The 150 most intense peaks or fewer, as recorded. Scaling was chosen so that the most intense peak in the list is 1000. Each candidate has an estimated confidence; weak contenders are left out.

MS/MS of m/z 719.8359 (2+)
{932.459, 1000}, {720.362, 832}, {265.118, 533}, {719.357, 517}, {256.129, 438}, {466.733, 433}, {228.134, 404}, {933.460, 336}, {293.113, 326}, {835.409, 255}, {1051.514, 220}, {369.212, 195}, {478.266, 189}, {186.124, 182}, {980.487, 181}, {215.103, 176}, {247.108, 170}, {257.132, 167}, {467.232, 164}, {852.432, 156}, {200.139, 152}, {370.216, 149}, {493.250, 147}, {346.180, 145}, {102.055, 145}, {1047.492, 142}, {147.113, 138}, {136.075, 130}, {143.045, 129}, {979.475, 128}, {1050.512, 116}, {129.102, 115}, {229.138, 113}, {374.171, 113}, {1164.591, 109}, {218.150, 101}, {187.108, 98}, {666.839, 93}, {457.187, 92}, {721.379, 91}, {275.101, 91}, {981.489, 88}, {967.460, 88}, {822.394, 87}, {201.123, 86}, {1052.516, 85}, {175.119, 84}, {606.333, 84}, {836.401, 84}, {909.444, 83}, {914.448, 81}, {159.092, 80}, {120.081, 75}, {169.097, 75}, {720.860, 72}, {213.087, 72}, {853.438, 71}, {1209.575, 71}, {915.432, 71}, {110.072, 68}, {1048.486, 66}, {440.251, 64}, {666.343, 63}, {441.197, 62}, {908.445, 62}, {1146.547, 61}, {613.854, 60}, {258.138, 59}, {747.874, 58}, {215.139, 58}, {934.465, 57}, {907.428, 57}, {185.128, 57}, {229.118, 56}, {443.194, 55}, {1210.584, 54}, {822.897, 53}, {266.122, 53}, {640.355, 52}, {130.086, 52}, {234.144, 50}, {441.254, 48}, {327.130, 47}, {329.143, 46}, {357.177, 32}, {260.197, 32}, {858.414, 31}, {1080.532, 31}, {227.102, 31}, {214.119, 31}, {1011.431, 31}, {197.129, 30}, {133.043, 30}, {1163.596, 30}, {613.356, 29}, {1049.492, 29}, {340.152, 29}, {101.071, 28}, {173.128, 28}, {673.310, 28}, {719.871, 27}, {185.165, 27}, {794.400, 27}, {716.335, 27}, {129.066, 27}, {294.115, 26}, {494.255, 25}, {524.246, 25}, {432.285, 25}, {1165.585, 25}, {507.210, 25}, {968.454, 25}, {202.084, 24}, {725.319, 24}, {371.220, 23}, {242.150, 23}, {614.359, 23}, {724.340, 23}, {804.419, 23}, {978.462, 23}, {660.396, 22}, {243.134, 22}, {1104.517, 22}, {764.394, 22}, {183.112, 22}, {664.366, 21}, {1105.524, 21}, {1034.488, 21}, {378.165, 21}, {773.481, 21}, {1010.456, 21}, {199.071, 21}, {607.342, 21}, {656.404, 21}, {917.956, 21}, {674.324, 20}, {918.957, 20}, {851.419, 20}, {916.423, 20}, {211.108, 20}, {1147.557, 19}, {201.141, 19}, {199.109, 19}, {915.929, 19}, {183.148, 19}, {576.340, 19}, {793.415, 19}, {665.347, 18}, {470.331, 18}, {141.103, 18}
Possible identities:
* EYVDPNN[+0.9840]IFGNR | 0.65
* EYVDPN[+0.9840]NIFGNR | 0.35
Source protein: Alkyldihydroxyacetonephosphate synthase, peroxisomal (AGPS, O00116)
Protein positions: 644-655
Identified fragments, taking the likeliest candidate:
m/z 932.459: y8
m/z 265.118: a2
m/z 466.733: y8++
m/z 933.460: y8 isotope
m/z 293.113: b2
m/z 835.409: y7
m/z 467.232: y8++ isotope
m/z 493.250: y4
m/z 346.180: y3
m/z 102.055: a1
m/z 1047.492: y9
m/z 136.075: Y immonium
m/z 374.171: b3-H2O
m/z 275.101: b2-H2O
m/z 175.119: y1
m/z 606.333: y5
m/z 120.081: F immonium
m/z 915.432: y8-NH3
m/z 1048.486: y9 isotope
m/z 1146.547: y10
m/z 934.465: y8 2nd isotope
m/z 266.122: a2 isotope
m/z 327.130: int(DPN)
m/z 1049.492: y9 2nd isotope
m/z 294.115: b2 isotope
m/z 494.255: y4 isotope
m/z 524.246: y9++
m/z 507.210: b4
m/z 378.165: int(YVD)
m/z 607.342: y5 isotope
m/z 1147.557: y10 isotope

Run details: The biological material was derived from Homo sapiens. Sample details: run type: fraction series; strain: MHCC97H; material: cells; health: hepatocellular carcinoma; method: Q Exactive, data-dependent LC-MS/MS; fraction: fraction 23. Spectra were acquired by HCD fragmentation.